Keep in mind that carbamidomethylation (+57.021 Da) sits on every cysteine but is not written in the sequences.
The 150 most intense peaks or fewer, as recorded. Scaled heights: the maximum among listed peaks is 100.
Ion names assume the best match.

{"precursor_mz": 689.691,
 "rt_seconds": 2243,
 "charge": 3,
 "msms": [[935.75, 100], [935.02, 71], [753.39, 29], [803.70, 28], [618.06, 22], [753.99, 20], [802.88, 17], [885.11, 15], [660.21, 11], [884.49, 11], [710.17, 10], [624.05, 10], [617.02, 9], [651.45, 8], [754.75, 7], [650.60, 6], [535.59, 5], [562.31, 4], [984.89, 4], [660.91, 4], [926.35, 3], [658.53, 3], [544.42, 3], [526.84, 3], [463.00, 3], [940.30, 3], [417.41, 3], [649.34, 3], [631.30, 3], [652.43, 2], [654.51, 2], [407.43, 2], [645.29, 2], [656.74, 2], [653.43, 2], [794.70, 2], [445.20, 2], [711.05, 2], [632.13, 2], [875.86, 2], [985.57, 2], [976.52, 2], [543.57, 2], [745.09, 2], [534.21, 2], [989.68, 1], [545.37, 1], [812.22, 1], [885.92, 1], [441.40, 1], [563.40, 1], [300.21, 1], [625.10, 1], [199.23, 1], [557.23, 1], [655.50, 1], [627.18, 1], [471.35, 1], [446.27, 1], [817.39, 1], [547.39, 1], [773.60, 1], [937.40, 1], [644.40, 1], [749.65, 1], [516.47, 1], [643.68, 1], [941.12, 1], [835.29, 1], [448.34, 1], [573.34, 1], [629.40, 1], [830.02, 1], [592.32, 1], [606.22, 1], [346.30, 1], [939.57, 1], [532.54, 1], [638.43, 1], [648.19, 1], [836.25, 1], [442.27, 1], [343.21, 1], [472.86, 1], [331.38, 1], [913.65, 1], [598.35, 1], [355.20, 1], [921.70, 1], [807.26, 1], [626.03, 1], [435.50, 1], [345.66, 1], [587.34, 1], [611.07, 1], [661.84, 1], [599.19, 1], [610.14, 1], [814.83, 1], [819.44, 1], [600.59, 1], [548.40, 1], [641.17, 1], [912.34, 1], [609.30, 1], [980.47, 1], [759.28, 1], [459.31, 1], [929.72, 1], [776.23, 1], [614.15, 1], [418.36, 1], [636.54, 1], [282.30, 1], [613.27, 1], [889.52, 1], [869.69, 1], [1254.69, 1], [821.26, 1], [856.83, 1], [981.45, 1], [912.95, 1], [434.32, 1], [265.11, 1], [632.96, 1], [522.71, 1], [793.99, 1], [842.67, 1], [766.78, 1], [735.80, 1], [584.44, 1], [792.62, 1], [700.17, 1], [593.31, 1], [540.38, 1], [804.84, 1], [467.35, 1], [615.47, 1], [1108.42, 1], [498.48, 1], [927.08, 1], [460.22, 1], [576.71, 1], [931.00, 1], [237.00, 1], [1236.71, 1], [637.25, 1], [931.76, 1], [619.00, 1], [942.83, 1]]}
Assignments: y7^2 407.43, y10^2 +YQQ 617.02, y11^2 +W 710.17, y12^2 +S 753.39, y13^2 +V 802.88, y14^2 +Y 884.49, y15^2 +T 935.02, y15^3 624.05, y16^2 +V 984.89, y16^3 656.74, b5 562.31, b6 +S 649.34, b5-H2O 544.42, b6-H2O 631.30, b5-H2O+i 545.37, b5+i 563.40
Peptide call: VVTYVSWYQQKPEQSPK
Estimated probability: 0.99
PTMs: none
Elemental formula: C96H143N23O28
Theoretical neutral mass: 2066.0473 Da
From protein: Ig kappa chain V-V region MOPC 21 (P01634)
Position in protein: 58-74
Protein's organism: Mus musculus
Measured neutral mass: 2066.051 Da
Order not shown by the fragments: Y8-Q10, K11-K17

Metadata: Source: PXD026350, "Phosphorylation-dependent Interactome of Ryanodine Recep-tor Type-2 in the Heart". The sample originates from Mus musculus. The sample: material: heart ventricle lysate; treatment: IgG isotype control antibody. enzyme=trypsin. The spectra come from LTQ Orbitrap Discovery, and fragmentation was by CID. MS2 resolution: low (0.5 m/z tolerance).